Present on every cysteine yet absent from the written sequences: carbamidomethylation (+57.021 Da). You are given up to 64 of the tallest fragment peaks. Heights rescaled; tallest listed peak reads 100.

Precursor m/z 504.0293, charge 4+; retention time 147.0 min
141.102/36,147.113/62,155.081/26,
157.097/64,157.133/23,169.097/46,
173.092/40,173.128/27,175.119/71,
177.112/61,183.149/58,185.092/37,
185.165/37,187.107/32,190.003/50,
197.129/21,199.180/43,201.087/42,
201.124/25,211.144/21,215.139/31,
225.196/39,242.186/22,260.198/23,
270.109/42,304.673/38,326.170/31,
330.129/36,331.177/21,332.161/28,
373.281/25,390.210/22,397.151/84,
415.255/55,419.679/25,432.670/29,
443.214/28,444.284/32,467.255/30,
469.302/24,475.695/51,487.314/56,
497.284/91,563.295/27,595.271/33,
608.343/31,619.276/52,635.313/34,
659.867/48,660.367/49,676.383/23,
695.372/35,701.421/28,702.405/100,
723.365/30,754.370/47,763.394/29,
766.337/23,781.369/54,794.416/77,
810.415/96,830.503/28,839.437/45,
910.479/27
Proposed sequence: SPIKPGDPIDYKDVDLLK
P(correct): 0.99
PTMs: none; Explained intensity: 34%; Backbone bonds with an ion: 10 of 17; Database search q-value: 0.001; Termini: one end was not made by the enzyme
Fragment annotation: y1 = 147.113 | a2 = 157.097 | b2 = 185.092 | y2-H2O = 242.186 | y2 = 260.198 | int PGD = 270.109 | int DPI = 326.170 | int DVD = 330.129 | y3 = 373.281 | int DVDL = 443.214 | y8^2+ = 497.284 | int PGDPID = 595.271 | int PIKPGD = 608.343 | y11^2+ = 659.867 | y11^2+ M+1 = 660.367 | b7 = 695.372 | y6 = 702.405 | b14^2+ = 763.394 | y14^2+ = 794.416 | y7 = 830.503

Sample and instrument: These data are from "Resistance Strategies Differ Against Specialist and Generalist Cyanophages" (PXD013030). Experimental condition: organism: Synechococcus; treatment: cyanophage infection. Proteolysis: trypsin. The spectra come from Q Exactive, and fragmentation was by HCD.